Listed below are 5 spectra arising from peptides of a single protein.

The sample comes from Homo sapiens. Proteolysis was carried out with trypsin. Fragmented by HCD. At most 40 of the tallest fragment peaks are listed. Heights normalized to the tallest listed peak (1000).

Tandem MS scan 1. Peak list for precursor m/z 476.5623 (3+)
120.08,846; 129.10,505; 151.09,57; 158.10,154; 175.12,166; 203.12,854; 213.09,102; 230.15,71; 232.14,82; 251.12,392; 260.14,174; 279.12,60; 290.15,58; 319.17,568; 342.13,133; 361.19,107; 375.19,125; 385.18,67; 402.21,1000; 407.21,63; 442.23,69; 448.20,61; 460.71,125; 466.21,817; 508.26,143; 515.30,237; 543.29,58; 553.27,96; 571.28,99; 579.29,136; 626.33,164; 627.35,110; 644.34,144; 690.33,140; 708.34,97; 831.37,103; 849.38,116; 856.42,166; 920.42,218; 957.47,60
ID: FMKTPDEIM(ox)SGR
Confidence: 0.99
Fragment ions: y4-CH4SO 402.21, imm. F 120.08, y4 466.21, y3 319.17, a2 251.12, y5-CH4SO 515.30, y8 920.42, MK internal 260.14, y8-CH4SO 856.42, y1 175.12, y1-NH3 158.10, y6-CH4SO 644.34, b4 508.26, y6-H2O 690.33, y5 579.29, PDE internal 342.13, y8++ 460.71, b7 849.38, MKT internal 361.19, b7-H2O 831.37, PD internal 213.09, y6 708.34, y2 232.14, KT internal 230.15, KTPD internal 442.23, b3 407.21, y4-H2O 448.20, b2 279.12, y9-CH4SO 957.47, y5++ 290.15, y3-H2O++ 151.09

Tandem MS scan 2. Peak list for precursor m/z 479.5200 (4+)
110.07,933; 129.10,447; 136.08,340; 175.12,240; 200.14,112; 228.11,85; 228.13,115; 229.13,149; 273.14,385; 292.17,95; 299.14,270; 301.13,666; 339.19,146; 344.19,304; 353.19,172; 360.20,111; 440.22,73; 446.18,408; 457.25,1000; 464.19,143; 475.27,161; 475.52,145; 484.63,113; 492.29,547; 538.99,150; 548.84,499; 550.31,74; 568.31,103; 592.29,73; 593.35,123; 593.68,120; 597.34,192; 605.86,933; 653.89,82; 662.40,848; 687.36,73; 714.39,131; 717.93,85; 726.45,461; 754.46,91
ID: HYYKLNIIRKEPGQR
Confidence: 0.90
Fragment ions: y4 457.25, imm. H 110.07, y10++ 605.86, y11++ 662.40, b2 301.13, y8++ 492.29, y9++ 548.84, y12++ 726.45, b3-H2O 446.18, a2 273.14, imm. Y 136.08, b5-H2O++ 344.19, y1 175.12, y10-NH3++ 597.34, b5++ 353.19, parent-NH3++++ 475.27, y13+++ 538.99, y4++ 229.13, parent-NH3++++ isotope 475.52, b3 464.19, y6 714.39, LN internal 228.13, y12+++ 484.63, LN-CO internal 200.14, y3 360.20, YYKL internal 568.31, YK internal 292.17, y12-NH3++ 717.93, y11-NH3++ 653.89, y4-NH3 440.22, b4 592.29, b5-H2O 687.36

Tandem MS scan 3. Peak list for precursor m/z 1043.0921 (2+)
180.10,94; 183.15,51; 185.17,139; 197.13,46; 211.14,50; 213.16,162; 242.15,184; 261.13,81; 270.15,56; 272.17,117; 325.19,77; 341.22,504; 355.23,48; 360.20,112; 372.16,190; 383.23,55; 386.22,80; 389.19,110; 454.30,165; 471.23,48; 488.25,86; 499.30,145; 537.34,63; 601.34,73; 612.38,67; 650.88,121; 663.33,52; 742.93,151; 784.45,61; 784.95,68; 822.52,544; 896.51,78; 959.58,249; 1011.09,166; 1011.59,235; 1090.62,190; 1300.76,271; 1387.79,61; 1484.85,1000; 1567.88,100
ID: VIQLM(ox)PSPIMHPLILNPR
Confidence: 0.99
Fragment ions: y13 1484.85, y7 822.52, b3 341.22, y11 1300.76, y8 959.58, parent-CH4SO++ isotope 1011.59, y9 1090.62, IQ internal 242.15, parent-CH4SO++ 1011.09, b4 454.30, b2 213.16, y13++ 742.93, y4 499.30, a2 185.17, y11++ 650.88, y2 272.17, QLM(ox) internal 389.19, y14-CH4SO 1567.88, LM(ox) internal 261.13, y3 386.22, LNP internal 325.19, b5 601.34, b14-H2O++ 784.95, y5 612.38, b5-CH4SO 537.34, y12 1387.79, PSPIMH internal 663.33, PI-CO internal 183.15, PI internal 211.14, IQL internal 355.23

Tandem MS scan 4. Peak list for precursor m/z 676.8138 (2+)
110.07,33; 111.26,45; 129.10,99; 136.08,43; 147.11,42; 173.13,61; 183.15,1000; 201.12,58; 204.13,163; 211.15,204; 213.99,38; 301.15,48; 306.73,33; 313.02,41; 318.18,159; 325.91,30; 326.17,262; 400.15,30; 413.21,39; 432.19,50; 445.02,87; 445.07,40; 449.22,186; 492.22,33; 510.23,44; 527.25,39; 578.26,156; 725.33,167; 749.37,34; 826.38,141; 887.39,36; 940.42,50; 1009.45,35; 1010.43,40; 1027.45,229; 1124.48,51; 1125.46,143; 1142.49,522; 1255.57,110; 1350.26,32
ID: PIDSNTFEMNGK
Confidence: 0.99
Fragment ions: a2 183.15, y10 1142.49, b3 326.17, y9 1027.45, b2 211.15, y4 449.22, y6 725.33, y2 204.13, y3 318.18, y5 578.26, y10-NH3 1125.46, y7 826.38, y11 1255.57, y1-H2O 129.10, y10-H2O 1124.48, y8 940.42, y4-NH3 432.19, y3-NH3 301.15, b5-NH3 510.23, y1 147.11, y9-NH3 1010.43, b4 413.21, b5 527.25, b8-NH3 887.39, y9-H2O 1009.45

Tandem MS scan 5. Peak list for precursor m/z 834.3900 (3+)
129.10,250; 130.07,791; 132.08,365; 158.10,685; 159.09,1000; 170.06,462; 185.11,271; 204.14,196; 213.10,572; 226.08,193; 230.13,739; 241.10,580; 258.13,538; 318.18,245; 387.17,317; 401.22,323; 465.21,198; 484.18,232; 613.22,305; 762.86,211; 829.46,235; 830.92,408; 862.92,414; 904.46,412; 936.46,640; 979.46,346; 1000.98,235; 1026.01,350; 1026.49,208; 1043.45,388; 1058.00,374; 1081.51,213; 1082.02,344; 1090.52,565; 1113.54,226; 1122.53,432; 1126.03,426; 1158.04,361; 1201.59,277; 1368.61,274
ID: WAENEFSLRPIDSNTFEM(ox)NGK
Confidence: 0.99
Fragment ions: imm. W 159.09, a2 230.13, y16++ 936.46, y19-CH4SO++ 1090.52, b2 258.13, y19++ 1122.53, y20-CH4SO++ 1126.03, y15++ 862.92, y16-CH4SO++ 904.46, y15-CH4SO++ 830.92, y9 1043.45, y18++ 1058.00, y20++ 1158.04, y9-CH4SO 979.46, y4-CH4SO 401.22, b3 387.17, b5-NH3 613.22, y12 1368.61, y1-H2O 129.10, y3 318.18, y17++ 1000.98, b4-NH3 484.18, y13++ 762.86, y4 465.21, y2 204.14

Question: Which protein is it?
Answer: Transcription factor ETV6 (ETV6, P41212).

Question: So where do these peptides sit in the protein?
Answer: WAENEFSLRPIDSNTFEMNGK (72-92), PIDSNTFEMNGK (81-92), VIQLMPSPIMHPLILNPR (265-282), HYYKLNIIRKEPGQR (400-414), FMKTPDEIMSGR (419-430).

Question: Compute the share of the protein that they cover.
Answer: The coverage comes to 66 of 452 residues, or 15%.